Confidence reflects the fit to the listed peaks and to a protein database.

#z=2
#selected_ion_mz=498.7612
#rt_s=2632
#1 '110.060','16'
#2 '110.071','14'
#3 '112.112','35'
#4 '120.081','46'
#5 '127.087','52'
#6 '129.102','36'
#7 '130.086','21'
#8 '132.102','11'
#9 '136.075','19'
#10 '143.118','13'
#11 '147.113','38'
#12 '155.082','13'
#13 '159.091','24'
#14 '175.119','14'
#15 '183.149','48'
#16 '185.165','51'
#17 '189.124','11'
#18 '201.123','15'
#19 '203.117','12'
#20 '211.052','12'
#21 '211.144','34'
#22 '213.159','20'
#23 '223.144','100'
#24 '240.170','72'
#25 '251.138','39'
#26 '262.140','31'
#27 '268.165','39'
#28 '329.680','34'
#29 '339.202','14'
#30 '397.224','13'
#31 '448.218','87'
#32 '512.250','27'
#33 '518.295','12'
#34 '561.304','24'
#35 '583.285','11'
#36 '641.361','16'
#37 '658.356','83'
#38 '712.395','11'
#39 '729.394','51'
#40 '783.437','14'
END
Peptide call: [Delta:H(2)C(2)]-FGTFGGLGSK
Est. probability: 35%
Observed mass: 995.508 Da
Labelled peaks: 120.081 is imm. F; 129.102 is y1-H2O+; 130.086 is y1-NH3+; 147.113 is y1+; 203.117 is a2+; 251.138 is y6-NH3++; 518.295 is y6+

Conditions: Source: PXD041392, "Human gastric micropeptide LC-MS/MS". Derived from Homo sapiens. The sample: extract: 3-10 kDa ultrafiltration fraction. The proteins had been digested by trypsin. MS instrument: Orbitrap Fusion Lumos | fragmentation: HCD.